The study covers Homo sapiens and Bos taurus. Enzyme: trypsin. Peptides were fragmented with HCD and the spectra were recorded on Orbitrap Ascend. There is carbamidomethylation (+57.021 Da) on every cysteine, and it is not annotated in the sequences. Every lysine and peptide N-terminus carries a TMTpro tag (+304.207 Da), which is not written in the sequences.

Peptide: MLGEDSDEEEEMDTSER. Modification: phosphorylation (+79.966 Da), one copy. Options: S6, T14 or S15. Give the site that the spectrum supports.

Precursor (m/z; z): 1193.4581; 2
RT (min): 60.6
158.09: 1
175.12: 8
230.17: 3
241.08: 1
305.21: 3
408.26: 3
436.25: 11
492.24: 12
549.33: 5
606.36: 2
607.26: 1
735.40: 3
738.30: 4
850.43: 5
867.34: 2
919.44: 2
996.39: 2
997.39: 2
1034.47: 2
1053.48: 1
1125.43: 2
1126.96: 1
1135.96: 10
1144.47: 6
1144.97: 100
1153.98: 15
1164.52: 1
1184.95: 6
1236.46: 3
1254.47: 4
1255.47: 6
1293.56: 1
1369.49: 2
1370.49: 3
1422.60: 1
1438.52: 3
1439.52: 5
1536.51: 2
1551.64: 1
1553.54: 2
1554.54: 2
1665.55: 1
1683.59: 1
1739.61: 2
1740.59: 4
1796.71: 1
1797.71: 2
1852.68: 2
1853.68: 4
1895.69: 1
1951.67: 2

The location is S6: MLGEDS(ph)DEEEEMDTSER. Fits S6, not T14: y4 at 492.24, y6 at 738.30 and y10 at 1254.47. Putting the modification on S6 matches y4 at 492.24, y6 at 738.30 and y10 at 1254.47; putting it on S15 does not.

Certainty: 0.99
Peak annotations:
- y1, 175.12
- y4, 492.24
- y5, 607.26
- y6, 738.30
- y7, 867.34
- y8, 996.39
- y9, 1125.43
- y10, 1254.47
- y11, 1369.49
- b1, 436.25
- b2, 549.33
- b3, 606.36
- b4, 735.40
- b5, 850.43
- y1-NH3, 158.09
- y10-H2O, 1236.46
- y12-H3PO4, 1438.52
- y13-H3PO4, 1553.54
- y15-H3PO4, 1739.61
- y16-H3PO4, 1852.68
- b6-H3PO4, 919.44
- b7-H3PO4, 1034.47
- b13-H3PO4, 1796.71
- a1, 408.26
- precursor-H3PO4²⁺, 1144.47
- precursor-NH3²⁺, 1184.95
- whole tag, 305.21
- y8 13C, 997.39
- y10 13C, 1255.47
- y11 13C, 1370.49
- y12-H3PO4 13C, 1439.52
- y13-H3PO4 13C, 1554.54
- b13-H3PO4 13C, 1797.71